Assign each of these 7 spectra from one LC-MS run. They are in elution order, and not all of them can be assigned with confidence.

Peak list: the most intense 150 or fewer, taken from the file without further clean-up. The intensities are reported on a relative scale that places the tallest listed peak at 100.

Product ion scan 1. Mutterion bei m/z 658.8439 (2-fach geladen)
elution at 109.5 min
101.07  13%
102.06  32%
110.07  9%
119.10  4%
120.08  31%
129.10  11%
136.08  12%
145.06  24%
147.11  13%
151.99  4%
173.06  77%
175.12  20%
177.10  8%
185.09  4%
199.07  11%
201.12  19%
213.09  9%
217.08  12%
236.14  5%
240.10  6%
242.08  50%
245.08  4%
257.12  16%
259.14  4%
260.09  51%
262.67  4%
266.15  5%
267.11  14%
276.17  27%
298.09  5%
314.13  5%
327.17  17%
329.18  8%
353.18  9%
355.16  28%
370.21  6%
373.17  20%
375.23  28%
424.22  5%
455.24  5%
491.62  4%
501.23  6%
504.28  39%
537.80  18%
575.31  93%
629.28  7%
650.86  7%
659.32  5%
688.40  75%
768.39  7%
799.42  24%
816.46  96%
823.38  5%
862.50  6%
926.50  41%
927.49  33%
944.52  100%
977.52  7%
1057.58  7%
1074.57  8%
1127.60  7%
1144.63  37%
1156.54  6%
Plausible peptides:
  (+43.01)-ESLQQLAEVTR, 90%
Peaks accounted for:
175.12,y1 +R
276.17,y2 +T
375.23,y3 +V
504.28,y4 +E
575.31,y5 +A
688.40,y6 +L
816.46,y7 +Q
944.52,y8 +Q
1144.63,y10 +SL
173.06,b1 +(+43.01)-E
260.09,b2 +S
373.17,b3 +L
501.23,b4 +Q
629.28,b5 +Q
259.14,y2-17
799.42,y7-17
926.50,y8-18
927.49,y8-17
1127.60,y10-17
242.08,b2-18
355.16,b3-18
145.06,a1
201.12,internal-SL
257.12,internal-QQ
329.18,internal-SLQ
370.21,internal-LQQ
101.07,Imm-Q
102.06,Imm-E

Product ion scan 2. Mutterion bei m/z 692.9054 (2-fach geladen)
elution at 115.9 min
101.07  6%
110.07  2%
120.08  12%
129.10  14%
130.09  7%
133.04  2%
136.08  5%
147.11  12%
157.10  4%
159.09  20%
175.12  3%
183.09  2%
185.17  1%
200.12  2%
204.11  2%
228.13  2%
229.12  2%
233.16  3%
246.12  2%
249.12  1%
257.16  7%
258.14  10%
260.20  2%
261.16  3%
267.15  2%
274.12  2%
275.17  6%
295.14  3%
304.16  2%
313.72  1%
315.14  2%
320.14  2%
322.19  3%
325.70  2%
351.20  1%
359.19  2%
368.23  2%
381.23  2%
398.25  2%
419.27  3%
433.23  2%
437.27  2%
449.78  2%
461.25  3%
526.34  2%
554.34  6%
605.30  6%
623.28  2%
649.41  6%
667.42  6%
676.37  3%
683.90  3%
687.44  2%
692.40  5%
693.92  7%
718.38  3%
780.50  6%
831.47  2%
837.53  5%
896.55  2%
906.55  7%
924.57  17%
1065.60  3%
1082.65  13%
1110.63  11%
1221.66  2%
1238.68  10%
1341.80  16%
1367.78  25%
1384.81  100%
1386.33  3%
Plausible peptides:
  (+43.01)-RVVGVLLGSWQK, 85%
Peaks accounted for:
147.11,y1 +K
275.17,y2 +Q
461.25,y3 +W
605.30,y5 +GS
718.38,y6 +L
831.47,y7 +L
200.12,b1 +(+43.01)-R
398.25,b3 +VV
554.34,b5 +GV
667.42,b6 +L
780.50,b7 +L
837.53,b8 +G
419.27,b8^2
924.57,b9 +S
1110.63,b10 +W
1238.68,b11 +Q
129.10,y1-18
130.09,y1-17
257.16,y2-18
258.14,y2-17
381.23,b3-17
437.27,b4-18
649.41,b6-18
906.55,b9-18
1221.66,b11-17
526.34,a5
1082.65,a10
683.90,prec-18^2
1384.81,prec
101.07,Imm-Q
159.09,Imm-W

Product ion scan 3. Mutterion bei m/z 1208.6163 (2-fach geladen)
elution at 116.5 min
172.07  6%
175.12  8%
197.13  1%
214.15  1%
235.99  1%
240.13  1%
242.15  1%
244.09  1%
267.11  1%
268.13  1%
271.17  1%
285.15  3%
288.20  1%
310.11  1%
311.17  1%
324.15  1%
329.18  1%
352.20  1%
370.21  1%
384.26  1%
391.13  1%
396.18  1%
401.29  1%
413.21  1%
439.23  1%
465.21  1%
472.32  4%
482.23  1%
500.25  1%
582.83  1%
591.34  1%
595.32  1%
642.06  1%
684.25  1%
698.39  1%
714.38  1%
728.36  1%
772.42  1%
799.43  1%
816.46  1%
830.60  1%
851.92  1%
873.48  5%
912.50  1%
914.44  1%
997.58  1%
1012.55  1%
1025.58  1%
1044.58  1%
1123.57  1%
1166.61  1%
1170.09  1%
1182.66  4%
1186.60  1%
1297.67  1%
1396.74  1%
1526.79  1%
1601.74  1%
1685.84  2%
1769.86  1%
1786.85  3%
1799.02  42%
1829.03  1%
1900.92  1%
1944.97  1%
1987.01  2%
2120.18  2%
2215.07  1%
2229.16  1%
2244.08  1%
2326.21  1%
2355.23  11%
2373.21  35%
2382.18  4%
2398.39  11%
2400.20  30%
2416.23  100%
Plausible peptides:
  (+43.01)-QIQSLTC(+57.02)EVDGLRGTNEALLR, 40%
Peaks accounted for:
175.12,y1 +R
288.20,y2 +L
401.29,y3 +L
472.32,y4 +A
816.46,y7 +TNE
873.48,y8 +G
851.92,y15^2
172.07,b1 +(+43.01)-Q
285.15,b2 +I
413.21,b3 +Q
500.25,b4 +S
714.38,b6 +LT
271.17,y2-17
384.26,y3-17
698.39,y6-17
799.43,y7-17
1012.55,y9-17
1182.66,y11-17
591.34,y11-18^2
1297.67,y12-17
1396.74,y13-17
1685.84,y15-17
1987.01,y18-17
268.13,b2-17
396.18,b3-17
482.23,b4-18
595.32,b5-18
2416.23,prec

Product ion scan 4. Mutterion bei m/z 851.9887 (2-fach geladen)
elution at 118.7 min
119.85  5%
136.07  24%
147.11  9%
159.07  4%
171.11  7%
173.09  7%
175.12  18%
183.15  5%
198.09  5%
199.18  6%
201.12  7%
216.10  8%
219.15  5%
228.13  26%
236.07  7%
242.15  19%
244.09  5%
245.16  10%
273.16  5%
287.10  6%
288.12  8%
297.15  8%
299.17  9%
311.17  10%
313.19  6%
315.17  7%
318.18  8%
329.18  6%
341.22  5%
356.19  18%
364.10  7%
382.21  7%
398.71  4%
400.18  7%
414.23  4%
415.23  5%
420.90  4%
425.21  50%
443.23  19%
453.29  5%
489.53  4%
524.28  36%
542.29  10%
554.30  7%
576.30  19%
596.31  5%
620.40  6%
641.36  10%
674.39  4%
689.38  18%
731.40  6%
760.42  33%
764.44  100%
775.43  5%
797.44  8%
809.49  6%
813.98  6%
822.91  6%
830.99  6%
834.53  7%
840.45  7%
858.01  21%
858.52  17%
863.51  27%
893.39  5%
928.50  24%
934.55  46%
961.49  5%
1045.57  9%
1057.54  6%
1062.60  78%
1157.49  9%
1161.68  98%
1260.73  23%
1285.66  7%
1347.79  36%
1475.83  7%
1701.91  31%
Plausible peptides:
  (+43.01)-ALQSVVQAVPLHELR, 85%
Peaks accounted for:
175.12,y1 +R
554.30,y4 +HEL
764.44,y6 +PL
863.51,y7 +V
934.55,y8 +A
1062.60,y9 +Q
1161.68,y10 +V
1260.73,y11 +V
1347.79,y12 +S
674.39,y12^2
1475.83,y13 +Q
228.13,b2 +(+43.01)-AL
356.19,b3 +Q
443.23,b4 +S
542.29,b5 +V
641.36,b6 +V
840.45,b8 +QA
1045.57,y9-17
425.21,b4-18
524.28,b5-18
415.23,a4
171.11,internal-AV
198.09,internal-QS-18
216.10,internal-QS
242.15,internal-LQ
297.15,internal-QSV-18
299.17,internal-VQA
311.17,internal-LQS-18
315.17,internal-QSV
329.18,internal-LQS

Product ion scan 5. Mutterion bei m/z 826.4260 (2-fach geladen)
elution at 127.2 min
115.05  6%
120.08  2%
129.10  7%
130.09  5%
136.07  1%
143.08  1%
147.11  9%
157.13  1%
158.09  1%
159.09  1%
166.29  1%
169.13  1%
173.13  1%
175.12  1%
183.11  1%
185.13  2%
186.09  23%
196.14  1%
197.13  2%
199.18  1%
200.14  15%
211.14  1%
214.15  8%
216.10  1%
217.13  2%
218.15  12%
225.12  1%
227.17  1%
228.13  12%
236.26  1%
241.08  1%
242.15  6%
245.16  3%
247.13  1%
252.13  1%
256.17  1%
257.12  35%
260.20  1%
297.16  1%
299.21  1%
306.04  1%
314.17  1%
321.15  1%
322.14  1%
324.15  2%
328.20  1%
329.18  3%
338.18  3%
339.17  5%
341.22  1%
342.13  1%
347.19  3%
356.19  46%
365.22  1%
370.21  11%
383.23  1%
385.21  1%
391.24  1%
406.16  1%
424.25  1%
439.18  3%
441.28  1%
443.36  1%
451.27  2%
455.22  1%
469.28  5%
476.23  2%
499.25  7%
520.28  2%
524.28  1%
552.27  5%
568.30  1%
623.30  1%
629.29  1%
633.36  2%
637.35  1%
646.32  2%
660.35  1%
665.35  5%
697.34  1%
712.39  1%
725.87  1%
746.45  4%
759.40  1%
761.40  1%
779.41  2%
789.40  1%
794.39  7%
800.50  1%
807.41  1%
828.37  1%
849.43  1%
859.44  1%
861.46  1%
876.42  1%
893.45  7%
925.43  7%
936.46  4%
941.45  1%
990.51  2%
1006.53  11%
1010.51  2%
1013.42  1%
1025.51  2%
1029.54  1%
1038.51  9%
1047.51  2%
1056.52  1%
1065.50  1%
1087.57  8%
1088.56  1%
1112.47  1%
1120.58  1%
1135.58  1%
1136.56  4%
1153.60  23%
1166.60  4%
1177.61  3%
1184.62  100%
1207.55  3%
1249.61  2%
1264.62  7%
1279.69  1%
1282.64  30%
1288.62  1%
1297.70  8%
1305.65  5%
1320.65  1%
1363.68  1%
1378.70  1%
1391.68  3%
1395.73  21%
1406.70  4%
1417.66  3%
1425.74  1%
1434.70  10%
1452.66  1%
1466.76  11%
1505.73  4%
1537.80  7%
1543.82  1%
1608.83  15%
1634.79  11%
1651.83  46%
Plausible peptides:
  (+43.01)-AAALEFLNRFEEAK, 90%
Peaks accounted for:
147.11,y1 +K
218.15,y2 +A
347.19,y3 +E
476.23,y4 +E
623.30,y5 +F
779.41,y6 +R
893.45,y7 +N
1006.53,y8 +L
1153.60,y9 +F
1282.64,y10 +E
1395.73,y11 +L
1466.76,y12 +A
1537.80,y13 +A
115.05,b1 +(+43.01)-A
186.09,b2 +A
257.12,b3 +A
370.21,b4 +L
499.25,b5 +E
646.32,b6 +F
759.40,b7 +L
1029.54,b9 +NR
1305.65,b11 +FE
1434.70,b12 +E
1505.73,b13 +A
129.10,y1-18
130.09,y1-17
200.14,y2-18
329.18,y3-18
761.40,y6-18
876.42,y7-17
1135.58,y9-18
568.30,y9-18^2
1264.62,y10-18
1378.70,y11-17
1288.62,b11-17
1417.66,b12-17
158.09,a2
1406.70,a12
1651.83,prec
143.08,internal-AA
157.13,internal-AL-28
185.13,internal-AL
228.13,internal-LN
256.17,internal-AAL
314.17,internal-ALE
385.21,internal-AALE
406.16,internal-FEE
120.08,Imm-F

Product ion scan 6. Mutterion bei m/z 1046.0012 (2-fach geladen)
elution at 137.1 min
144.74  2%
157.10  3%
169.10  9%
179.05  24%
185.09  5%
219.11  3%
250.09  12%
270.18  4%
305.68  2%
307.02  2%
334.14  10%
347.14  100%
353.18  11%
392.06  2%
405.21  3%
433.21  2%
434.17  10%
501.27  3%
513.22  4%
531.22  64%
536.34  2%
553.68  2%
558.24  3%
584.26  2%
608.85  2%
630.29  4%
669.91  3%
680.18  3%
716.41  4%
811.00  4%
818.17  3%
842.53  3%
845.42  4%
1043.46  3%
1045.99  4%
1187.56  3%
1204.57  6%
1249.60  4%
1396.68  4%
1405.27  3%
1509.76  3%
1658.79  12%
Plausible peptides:
  FADVLGLEEETLGSVPSPAC(+57.02), 99%
Peaks accounted for:
179.05,y1 +C(+57.02)
250.09,y2 +A
347.14,y3 +P
434.17,y4 +S
531.22,y5 +P
630.29,y6 +V
1658.79,y16
219.11,b2 +FA
334.14,b3 +D
433.21,b4 +V
716.41,b7 +LGL
1204.57,b11
513.22,y5-18
405.21,a4
157.10,internal-PS-28
169.10,internal-PA
185.09,internal-PS
270.18,internal-VLG
353.18,internal-PSPA

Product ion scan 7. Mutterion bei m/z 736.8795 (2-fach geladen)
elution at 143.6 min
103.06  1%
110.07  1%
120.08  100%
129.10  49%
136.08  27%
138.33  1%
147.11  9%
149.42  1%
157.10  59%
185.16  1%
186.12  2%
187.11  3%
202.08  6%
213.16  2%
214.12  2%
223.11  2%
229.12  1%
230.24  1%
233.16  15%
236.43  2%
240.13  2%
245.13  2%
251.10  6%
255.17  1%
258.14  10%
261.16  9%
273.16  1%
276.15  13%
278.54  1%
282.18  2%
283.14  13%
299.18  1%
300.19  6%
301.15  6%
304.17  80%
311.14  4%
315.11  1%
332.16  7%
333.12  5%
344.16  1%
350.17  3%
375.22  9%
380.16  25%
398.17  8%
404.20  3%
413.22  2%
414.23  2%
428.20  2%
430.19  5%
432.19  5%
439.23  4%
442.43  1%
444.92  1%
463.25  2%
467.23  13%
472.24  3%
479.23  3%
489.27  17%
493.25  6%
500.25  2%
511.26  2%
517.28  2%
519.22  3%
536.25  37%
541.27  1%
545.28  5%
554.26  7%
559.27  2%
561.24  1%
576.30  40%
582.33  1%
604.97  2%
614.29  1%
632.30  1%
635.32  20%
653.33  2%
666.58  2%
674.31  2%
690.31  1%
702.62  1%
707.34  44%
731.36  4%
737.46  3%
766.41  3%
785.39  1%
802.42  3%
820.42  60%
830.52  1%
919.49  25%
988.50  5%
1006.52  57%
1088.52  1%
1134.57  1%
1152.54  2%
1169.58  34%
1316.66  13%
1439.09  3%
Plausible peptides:
  (+43.01)-LFYSVLMSNVEK, 90%
Peaks accounted for:
147.11,y1 +K
276.15,y2 +E
375.22,y3 +V
489.27,y4 +N
576.30,y5 +S
707.34,y6 +M
820.42,y7 +L
919.49,y8 +V
1006.52,y9 +S
1169.58,y10 +Y
1316.66,y11 +F
157.10,b1 +(+43.01)-L
304.17,b2 +F
467.23,b3 +Y
554.26,b4 +S
653.33,b5 +V
766.41,b6 +L
258.14,y2-18
472.24,y4-17
559.27,y5-17
690.31,y6-17
536.25,b4-18
635.32,b5-18
129.10,a1
439.23,a3
185.16,internal-VL-28
186.12,internal-NV-28
187.11,internal-SV
202.08,internal-SN
213.16,internal-VL
214.12,internal-NV
223.11,internal-YS-28
229.12,internal-VE
245.13,internal-LM
251.10,internal-YS
282.18,internal-SVL-18
283.14,internal-FY-28
300.19,internal-SVL
301.15,internal-SNV
311.14,internal-FY
315.11,internal-MSN-18
332.16,internal-LMS
333.12,internal-MSN
350.17,internal-YSV
380.16,internal-FYS-18
398.17,internal-FYS
430.19,internal-SNVE
432.19,internal-MSNV
463.25,internal-YSVL
120.08,Imm-F
136.08,Imm-Y

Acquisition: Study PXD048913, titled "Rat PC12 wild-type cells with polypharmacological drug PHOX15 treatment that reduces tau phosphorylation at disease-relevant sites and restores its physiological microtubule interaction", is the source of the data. The sample is from Rattus norvegicus. Proteins were subjected to digestion with trypsin. The instrument in this experiment was Q Exactive.